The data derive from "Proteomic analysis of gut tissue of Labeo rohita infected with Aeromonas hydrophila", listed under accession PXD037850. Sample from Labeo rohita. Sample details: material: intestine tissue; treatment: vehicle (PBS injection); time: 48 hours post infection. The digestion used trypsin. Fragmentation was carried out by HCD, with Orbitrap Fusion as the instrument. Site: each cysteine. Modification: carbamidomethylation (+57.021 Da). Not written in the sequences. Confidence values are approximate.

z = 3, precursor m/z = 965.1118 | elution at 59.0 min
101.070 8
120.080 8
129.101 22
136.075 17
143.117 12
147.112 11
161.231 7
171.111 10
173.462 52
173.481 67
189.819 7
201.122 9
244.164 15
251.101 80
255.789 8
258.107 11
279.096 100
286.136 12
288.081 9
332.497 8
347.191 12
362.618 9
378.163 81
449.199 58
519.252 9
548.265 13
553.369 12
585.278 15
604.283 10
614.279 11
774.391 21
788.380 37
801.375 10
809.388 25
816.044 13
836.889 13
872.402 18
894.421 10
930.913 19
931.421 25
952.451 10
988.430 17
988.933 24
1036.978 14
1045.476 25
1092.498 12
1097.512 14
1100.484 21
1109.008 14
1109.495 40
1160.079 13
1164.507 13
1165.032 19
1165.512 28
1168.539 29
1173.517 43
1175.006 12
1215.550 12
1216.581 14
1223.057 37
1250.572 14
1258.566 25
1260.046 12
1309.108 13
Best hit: DYVAVEQLDGDNKYDAGEHGLQEAEK
Match probability: 99%
Other candidates: none in contention
PTMs: none | Elemental formula: C123H185N33O48 | Mass error: +3.0 ppm | Intensity explained: 58% | Backbone bonds with an ion: 13 of 25 | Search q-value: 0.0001 | Stretches of unproven order: D1-Y2, Q7-L8, G10-D15, G17-H19, G20-L21, Q22-E23, A24-E25
Annotated peaks: y(1) at 147.112, y(3) at 347.191, y(5) at 604.283, y(7) at 774.391, y(10) at 1097.512, y(11) at 1168.539, y(17)²⁺ at 930.913, y(18)²⁺ at 988.430, y(20)²⁺ at 1109.008, y(21)²⁺ at 1173.517, y(22)²⁺ at 1223.057, y(23)²⁺ at 1258.566, y(24)³⁺ at 872.402, b(2) at 279.096, b(3) at 378.163, b(4) at 449.199, b(5) at 548.265, y(1)-H2O at 129.101, y(8)-NH3 at 894.421, y(20)-NH3²⁺ at 1100.484, y(21)-H2O²⁺ at 1164.507, a(2) at 251.101, internal VA-CO at 143.117, internal VA at 171.111, internal EQ at 258.107, internal LDG at 286.136, internal DGD at 288.081, immonium Q at 101.070, immonium Y at 136.075, y(17)²⁺ iso1 at 931.421, y(18)²⁺ iso1 at 988.933